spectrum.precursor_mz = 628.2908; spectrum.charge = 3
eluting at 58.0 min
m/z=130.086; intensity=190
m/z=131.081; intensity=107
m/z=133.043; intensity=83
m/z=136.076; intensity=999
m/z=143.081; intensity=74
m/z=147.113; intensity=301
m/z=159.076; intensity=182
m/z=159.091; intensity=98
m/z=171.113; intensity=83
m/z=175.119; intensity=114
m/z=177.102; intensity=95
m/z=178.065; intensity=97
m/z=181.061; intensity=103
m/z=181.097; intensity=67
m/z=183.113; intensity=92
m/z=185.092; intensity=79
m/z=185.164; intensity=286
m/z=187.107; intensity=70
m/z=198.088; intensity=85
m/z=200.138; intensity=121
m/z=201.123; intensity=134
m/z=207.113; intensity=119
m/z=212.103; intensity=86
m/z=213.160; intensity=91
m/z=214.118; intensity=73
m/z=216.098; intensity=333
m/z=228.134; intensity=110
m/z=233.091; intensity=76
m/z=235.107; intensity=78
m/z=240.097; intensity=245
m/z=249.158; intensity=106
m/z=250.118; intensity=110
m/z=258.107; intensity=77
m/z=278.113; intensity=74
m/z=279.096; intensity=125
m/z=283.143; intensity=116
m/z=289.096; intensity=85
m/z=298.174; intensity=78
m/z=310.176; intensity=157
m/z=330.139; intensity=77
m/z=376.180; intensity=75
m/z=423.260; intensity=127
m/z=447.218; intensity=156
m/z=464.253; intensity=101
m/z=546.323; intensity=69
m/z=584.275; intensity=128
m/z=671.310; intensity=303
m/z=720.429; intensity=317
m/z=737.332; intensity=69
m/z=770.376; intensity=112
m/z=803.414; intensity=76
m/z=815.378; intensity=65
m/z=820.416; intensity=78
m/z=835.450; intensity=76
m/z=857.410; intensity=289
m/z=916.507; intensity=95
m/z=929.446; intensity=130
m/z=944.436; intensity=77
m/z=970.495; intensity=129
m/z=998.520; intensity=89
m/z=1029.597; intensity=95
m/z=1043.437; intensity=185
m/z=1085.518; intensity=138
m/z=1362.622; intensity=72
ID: TGFSQNYDLSVSHANDK
Est. probability: 99%
Formula: C80H119N23O30; Calculated monoisotopic mass: 1881.8493 Da; Error: +0.7 ppm; Matched intensity: 38%; Cleavages seen: 11 of 16; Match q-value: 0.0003; Order not fixed by the main ion series: T1-G2, F3-Q5, N6-Y7, N15-D16
Peak identities: 147.113 is y1, 376.180 is y3, 447.218 is y4, 584.275 is y5, 671.310 is y6, 770.376 is y7, 857.410 is y8, 970.495 is y9, 1085.518 is y10, 1362.622 is y12, 159.076 is b2, 130.086 is y1-NH3, 737.332 is y13-NH3++, 131.081 is a2, 330.139 is internal SQN, 136.076 is imm. Y

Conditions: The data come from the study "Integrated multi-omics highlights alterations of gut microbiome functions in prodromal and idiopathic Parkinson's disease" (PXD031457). Conditions of this sample: organism: human gut metagenome; material: feces. Enzyme: trypsin. Instrument of acquisition: Q Exactive HF.